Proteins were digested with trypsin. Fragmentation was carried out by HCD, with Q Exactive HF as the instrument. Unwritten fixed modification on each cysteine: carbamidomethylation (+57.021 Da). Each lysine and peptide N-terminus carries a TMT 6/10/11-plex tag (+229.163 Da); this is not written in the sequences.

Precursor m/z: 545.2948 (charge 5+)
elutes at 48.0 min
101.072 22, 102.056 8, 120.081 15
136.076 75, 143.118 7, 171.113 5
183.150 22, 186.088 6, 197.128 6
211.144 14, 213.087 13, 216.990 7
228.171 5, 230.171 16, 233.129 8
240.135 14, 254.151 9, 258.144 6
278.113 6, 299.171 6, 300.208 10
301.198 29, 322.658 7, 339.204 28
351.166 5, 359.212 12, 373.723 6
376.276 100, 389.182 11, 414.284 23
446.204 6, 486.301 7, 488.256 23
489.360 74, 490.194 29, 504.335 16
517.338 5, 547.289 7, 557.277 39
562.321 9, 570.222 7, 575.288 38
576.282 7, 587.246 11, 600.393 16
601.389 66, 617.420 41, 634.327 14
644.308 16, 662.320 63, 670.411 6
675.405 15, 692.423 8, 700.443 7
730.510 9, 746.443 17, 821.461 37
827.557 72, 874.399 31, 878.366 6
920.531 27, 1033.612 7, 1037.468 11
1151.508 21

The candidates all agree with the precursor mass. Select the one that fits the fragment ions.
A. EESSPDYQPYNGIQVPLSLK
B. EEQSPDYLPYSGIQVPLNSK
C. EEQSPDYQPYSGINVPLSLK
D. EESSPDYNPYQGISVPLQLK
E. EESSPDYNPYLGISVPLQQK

D. b and y ions matched: 8 for A, 3 for B, 4 for C, 13 for D and 9 for E.

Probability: 99%
Matched peaks:
- Imm-Q, 101.072
- Imm-E, 102.056
- Imm-Y, 136.076
- internal-GI-CO, 143.118
- internal-GI, 171.113
- internal-PL-CO, 183.150
- internal-QG, 186.088
- internal-VP, 197.128
- internal-PL, 211.144
- internal-PD, 213.087
- cleaved tag, 230.171
- internal-GIS-H2O, 240.135
- internal-GIS, 258.144
- internal-YN, 278.113
- internal-QGI, 299.171
- internal-PLQ, 339.204
- b1, 359.212
- y1, 376.276
- internal-PYQ, 389.182
- y5++, 414.284
- internal-PYQG, 446.204
- b2, 488.256
- y2, 489.360
- internal-PDYN, 490.194
- a3, 547.289
- b3-H2O, 557.277
- b3, 575.288
- internal-PDYNP, 587.246
- y3-NH3, 600.393
- y3, 617.420
- a4, 634.327
- b4-H2O, 644.308
- b4, 662.320
- y4, 730.510
- y5, 827.557
- b6, 874.399
- b7, 1037.468
- b8, 1151.508